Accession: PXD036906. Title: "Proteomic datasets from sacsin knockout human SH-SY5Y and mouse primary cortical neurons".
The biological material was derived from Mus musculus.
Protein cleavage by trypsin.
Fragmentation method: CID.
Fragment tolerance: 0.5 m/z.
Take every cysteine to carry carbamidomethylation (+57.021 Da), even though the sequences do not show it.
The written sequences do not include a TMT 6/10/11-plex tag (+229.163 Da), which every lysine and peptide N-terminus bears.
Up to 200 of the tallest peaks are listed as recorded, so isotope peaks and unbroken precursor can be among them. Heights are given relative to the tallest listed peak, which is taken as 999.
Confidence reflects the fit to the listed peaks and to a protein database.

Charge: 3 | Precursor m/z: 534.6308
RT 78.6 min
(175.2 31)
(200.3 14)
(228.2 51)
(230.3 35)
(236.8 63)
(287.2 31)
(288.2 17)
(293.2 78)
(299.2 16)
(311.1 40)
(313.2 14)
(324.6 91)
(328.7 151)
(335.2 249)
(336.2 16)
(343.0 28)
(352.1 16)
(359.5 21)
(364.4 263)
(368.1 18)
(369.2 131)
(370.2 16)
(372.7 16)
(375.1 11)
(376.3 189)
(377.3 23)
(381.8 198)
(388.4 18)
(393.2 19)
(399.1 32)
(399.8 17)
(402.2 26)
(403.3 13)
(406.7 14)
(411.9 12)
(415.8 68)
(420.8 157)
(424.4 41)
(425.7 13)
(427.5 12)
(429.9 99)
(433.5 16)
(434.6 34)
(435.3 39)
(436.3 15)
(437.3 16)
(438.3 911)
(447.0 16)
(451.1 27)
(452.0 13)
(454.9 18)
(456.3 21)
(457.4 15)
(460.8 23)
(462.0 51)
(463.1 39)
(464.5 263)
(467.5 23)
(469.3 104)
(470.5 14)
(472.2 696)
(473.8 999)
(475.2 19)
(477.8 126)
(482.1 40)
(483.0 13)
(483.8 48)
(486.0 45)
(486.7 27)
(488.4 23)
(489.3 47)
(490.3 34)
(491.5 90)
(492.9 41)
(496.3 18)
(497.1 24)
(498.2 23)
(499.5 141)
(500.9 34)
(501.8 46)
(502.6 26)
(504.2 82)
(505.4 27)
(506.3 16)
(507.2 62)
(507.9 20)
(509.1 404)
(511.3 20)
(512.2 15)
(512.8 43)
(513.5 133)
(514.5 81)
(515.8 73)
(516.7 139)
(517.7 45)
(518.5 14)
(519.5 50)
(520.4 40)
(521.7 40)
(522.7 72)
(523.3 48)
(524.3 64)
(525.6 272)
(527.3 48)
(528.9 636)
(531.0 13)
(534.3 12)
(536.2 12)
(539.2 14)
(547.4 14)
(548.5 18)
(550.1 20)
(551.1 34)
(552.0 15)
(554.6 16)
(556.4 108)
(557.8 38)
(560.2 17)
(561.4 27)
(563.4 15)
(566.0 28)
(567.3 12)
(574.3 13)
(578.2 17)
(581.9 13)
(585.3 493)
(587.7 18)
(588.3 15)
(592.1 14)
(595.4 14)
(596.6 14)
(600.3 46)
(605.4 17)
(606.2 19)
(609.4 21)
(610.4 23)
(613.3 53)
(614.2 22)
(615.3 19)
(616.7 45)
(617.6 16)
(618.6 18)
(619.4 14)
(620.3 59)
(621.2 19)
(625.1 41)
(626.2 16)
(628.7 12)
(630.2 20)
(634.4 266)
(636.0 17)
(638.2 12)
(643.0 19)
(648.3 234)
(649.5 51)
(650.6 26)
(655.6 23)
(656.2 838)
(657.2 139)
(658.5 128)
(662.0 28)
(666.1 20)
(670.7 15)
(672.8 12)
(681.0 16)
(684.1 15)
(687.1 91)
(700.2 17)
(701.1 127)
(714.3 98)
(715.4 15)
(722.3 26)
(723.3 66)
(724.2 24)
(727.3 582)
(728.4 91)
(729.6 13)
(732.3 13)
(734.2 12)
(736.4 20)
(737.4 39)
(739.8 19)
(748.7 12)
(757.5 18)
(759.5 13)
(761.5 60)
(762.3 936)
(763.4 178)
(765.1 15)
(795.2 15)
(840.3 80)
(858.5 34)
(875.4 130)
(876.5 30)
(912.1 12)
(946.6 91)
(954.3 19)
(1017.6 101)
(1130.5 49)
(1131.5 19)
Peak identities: y_1 = 175.2, y_2 = 335.2, y_3 = 472.2, y_4 = 585.3, y_5 = 656.2, y_5^2 = 328.7, y_6 = 727.3, y_6^2 = 364.4, y_7 = 840.3, y_7^2 = 420.8, y_8^2 = 477.8, b_4 = 648.3, b_5 = 762.3, b_5^2 = 381.8, b_6 = 875.4, b_6^2 = 438.3, b_7 = 946.6, b_7^2 = 473.8, b_8 = 1017.6, b_8^2 = 509.1, b_10^2 = 634.4, b_11^2 = 714.3, a_3 = 507.2, p-H2O^3 = 528.9, y_5 13C = 657.2, y_6 13C = 728.4, b_5 13C = 763.4, b_6 13C = 876.5
Top hit: YAALNLAALHCR, secure
Mods: only the fixed ones; Theoretical neutral mass: 1600.8711 Da; Bonds covered: 8 of 11; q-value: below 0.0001; Residues whose order the peaks leave open: Y1-L4